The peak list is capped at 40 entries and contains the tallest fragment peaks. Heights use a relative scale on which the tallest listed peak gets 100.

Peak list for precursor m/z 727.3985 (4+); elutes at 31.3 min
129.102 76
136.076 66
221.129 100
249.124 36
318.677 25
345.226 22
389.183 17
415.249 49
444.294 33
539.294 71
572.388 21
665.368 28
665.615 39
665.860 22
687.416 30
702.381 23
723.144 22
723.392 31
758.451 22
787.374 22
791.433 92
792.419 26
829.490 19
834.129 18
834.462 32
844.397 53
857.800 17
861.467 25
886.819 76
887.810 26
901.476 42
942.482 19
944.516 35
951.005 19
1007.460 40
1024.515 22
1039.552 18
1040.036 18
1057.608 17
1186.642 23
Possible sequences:
* TFSAKPQEVERKWYVIDAADKVLGR	confident
Modifications: none; Precursor mass error: +6.8 ppm; Explained intensity: 62%; Backbone bonds with an ion: 12 of 24; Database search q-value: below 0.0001; Protein: Large ribosomal subunit protein uL13 (rplM, B2URH4)
Fragment matches:
129.102 76 unassigned
136.076 66 imm. Y
221.129 100 a2
249.124 36 b2
318.677 25 unassigned
345.226 22 y3
389.183 17 b4-H2O
415.249 49 y8^2+
444.294 33 y4
539.294 71 unassigned
572.388 21 y5
665.368 28 y23^4+
665.615 39 y23^4+ 13C
665.860 22 y23^4+ 13C2
687.416 30 y6
702.381 23 unassigned
723.144 22 prec-NH3^4+
723.392 31 prec-NH3^4+ 13C
758.451 22 y7
787.374 22 unassigned
791.433 92 y20^3+
792.419 26 unassigned
829.490 19 y8
834.129 18 y21^3+
834.462 32 y21^3+ 13C
844.397 53 unassigned
857.800 17 y22^3+
861.467 25 unassigned
886.819 76 y23^3+
887.810 26 unassigned
901.476 42 unassigned
942.482 19 unassigned
944.516 35 y9
951.005 19 unassigned
1007.460 40 unassigned
1024.515 22 unassigned
1039.552 18 unassigned
1040.036 18 unassigned
1057.608 17 y10
1186.642 23 y20^2+

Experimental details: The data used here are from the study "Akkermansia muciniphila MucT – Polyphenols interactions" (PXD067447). Sample organism: Akkermansia muciniphila ATCC BAA-835. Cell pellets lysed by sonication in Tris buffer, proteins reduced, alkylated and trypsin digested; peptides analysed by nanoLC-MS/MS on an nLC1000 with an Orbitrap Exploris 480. Sample details: strain: MucT (ATCC BAA-835); material: cells; medium: basal medium; treatment: vehicle control; time: 12 h. Enzyme used for proteolysis: trypsin. Which instrument and fragmentation? Orbitrap Exploris 480 and HCD.